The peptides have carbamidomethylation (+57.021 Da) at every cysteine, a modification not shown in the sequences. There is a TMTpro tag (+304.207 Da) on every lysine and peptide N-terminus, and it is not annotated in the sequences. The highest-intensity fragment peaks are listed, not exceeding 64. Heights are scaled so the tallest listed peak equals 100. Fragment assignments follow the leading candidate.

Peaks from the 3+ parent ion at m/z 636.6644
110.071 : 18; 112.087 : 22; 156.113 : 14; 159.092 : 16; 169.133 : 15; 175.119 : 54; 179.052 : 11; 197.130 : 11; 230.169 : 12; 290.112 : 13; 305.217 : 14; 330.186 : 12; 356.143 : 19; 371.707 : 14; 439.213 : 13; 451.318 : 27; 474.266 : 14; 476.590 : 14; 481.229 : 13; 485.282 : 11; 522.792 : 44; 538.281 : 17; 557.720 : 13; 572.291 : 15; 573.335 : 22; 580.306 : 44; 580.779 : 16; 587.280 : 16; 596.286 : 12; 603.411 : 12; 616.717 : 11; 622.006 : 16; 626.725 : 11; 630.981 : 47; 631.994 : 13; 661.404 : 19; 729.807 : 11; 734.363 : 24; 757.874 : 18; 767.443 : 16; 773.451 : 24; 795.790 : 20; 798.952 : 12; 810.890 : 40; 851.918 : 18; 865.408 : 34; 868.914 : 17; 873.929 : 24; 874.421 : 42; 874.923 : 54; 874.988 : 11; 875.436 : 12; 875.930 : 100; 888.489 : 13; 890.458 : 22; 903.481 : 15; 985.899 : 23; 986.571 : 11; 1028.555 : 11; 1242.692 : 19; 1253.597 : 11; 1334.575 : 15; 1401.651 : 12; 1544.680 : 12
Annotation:
112.087	immonium R-NH3
159.092	immonium W
175.119	y1
305.217	tag ion
474.266	y4
522.792	y9++
573.335	y5
580.306	y10++
630.981	prec-NH3+++
773.451	y7
810.890	b11++
Assignment: WEEDRDTVVEGLR (confidence 99%)
Mods: only the fixed ones
Precursor mass error: +0.2 ppm
Cleavages seen: 7 of 12
Source protein: 1-acyl-sn-glycerol-3-phosphate acyltransferase gamma (AGPAT3, Q9NRZ7)
Measured neutral mass: 1906.971 Da

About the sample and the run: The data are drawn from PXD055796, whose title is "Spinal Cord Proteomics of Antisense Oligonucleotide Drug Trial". Taxon: Homo sapiens. Digest: trypsin. Mass spectrometer Orbitrap Astral, fragmentation HCD.